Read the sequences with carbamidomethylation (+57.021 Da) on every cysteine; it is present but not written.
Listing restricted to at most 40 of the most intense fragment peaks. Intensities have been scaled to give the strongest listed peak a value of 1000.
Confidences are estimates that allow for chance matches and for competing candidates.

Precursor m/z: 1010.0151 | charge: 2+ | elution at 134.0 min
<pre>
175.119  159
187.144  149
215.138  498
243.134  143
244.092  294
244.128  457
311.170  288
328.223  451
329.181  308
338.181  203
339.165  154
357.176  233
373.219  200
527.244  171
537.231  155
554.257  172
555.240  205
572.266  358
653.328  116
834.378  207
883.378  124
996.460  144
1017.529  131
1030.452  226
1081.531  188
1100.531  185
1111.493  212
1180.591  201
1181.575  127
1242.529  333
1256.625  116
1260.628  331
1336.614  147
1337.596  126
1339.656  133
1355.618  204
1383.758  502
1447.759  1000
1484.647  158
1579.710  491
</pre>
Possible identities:
1. AGTENVPGIVGFGAAAELAM[+15.9949]K: 60%
2. something else: 40%
Identified fragments:
1081.531 → y11
1180.591 → y12
1447.759 → y15
572.266 → b6
1017.529 → y11-CH4SO
1383.758 → y15-CH4SO
554.257 → b6-H2O
555.240 → b6-NH3
1181.575 → b13-H2O
311.170 → NVP internal

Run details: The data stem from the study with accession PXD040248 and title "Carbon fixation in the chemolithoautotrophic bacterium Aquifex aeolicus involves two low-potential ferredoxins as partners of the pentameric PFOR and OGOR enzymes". This one is from Aquifex aeolicus. Sample details: strain: VF5; material: cells; medium: SME mineral medium with thiosulfate under H2/CO2; time: late exponential phase; extract: total protein extract (5% SDS), S-Trap digestion. Digestion protease: trypsin. Run on Q Exactive, fragmented with HCD.